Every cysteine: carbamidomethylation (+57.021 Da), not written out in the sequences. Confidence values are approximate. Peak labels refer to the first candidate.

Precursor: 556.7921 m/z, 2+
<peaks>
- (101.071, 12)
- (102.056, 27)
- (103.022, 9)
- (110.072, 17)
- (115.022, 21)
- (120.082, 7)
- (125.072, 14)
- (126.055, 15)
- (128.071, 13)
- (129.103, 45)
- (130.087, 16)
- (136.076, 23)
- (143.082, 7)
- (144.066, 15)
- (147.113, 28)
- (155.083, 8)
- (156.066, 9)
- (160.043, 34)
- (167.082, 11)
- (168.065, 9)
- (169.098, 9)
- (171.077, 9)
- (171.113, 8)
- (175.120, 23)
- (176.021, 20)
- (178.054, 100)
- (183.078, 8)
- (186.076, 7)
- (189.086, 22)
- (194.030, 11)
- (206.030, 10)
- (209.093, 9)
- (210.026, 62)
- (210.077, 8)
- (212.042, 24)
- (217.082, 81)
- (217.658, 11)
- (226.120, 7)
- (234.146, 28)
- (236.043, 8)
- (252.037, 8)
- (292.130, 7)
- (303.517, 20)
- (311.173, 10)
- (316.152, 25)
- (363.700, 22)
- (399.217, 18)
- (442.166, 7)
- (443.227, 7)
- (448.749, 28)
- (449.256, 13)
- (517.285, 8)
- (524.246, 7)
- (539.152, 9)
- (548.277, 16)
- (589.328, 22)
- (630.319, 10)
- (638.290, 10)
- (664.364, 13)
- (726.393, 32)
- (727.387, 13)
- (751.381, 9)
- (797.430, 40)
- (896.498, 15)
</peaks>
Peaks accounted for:
y1 +K	147.113
y2 +S	234.146
y5 +NIQ	589.328
y6 +H	726.393
y6++	363.700
y7 +A	797.430
y7++	399.217
y8 +V	896.498
y8++	448.749
b2 +SE	217.082
b3 +V	316.152
b5 +AH	524.246
b6 +N	638.290
b7 +I	751.381
y1-H2O	129.103
y1-NH3	130.087
a2	189.086
p-NH3++	548.277
int. NIQS	443.227
Q immonium	101.071
E immonium	102.056
H immonium	110.072
Hits:
- SEVAHNIQSK [near certain, 99%]
Calculated mass: 1111.5622 Da | Explained intensity: 45% | Cleavages seen: 8 of 9 | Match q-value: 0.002 | Precursor neutral mass: 1111.570 Da | Peptide ends: one end was not made by the enzyme

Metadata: Derived from Cohnella sp. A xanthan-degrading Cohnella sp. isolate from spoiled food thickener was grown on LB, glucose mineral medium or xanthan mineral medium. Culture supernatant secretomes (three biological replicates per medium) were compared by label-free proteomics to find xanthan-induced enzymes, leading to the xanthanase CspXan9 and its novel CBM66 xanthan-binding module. Recorded for this sample: strain: 56 VKM B-36720; genome: JAZDQE000000000; material: culture supernatant (secretome); extract: in-gel tryptic digest. Digested with trypsin. Note that the data were acquired on Q Exactive HF with HCD fragmentation.